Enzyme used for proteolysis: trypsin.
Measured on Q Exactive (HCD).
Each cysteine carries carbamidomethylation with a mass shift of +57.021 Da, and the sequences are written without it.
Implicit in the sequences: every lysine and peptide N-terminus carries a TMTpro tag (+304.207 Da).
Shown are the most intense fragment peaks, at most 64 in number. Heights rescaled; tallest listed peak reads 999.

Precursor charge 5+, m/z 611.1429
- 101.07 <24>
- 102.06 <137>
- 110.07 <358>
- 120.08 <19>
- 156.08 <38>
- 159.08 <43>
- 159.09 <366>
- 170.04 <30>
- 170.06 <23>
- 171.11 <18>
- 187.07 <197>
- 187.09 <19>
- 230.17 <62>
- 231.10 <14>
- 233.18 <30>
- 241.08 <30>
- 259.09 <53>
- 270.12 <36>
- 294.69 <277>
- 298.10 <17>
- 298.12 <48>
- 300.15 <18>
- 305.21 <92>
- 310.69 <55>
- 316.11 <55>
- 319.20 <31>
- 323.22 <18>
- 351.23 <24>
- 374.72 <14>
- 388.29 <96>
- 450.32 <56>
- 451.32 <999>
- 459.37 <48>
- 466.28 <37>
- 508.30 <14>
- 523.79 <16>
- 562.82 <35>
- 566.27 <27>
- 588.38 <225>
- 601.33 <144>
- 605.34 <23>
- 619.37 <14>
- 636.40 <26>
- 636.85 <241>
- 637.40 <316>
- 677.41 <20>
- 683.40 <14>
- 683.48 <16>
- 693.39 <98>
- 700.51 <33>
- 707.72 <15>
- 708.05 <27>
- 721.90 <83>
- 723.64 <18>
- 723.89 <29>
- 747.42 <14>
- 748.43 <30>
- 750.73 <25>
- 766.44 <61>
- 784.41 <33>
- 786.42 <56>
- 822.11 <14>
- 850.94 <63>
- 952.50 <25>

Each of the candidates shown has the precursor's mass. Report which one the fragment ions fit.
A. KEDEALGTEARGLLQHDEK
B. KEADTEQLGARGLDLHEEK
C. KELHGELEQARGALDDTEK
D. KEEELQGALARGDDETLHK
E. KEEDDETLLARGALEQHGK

The answer is D. b and y ions that find a matching peak: 1 for A, 1 for B, 1 for C, 14 for D and 2 for E.

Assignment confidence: very high, 99%
Peak identities: 451.32 [y1], 110.07 [immonium H], 294.69 [y2++], 588.38 [y2], 102.06 [immonium E], 305.21 [whole tag], 259.09 [EE internal], 466.28 [y5++], 562.82 [b4++], 784.41 [b16+++], 241.08 [EE-H2O internal], 708.05 [b14+++ M+1], 750.73 [b15+++], 101.07 [immonium Q], 351.23 [y3++], 523.79 [y6++], 707.72 [b14+++], 683.40 [b6++], 619.37 [b5++], 747.42 [b8++], 822.11 [b17+++], 231.10 [ET internal]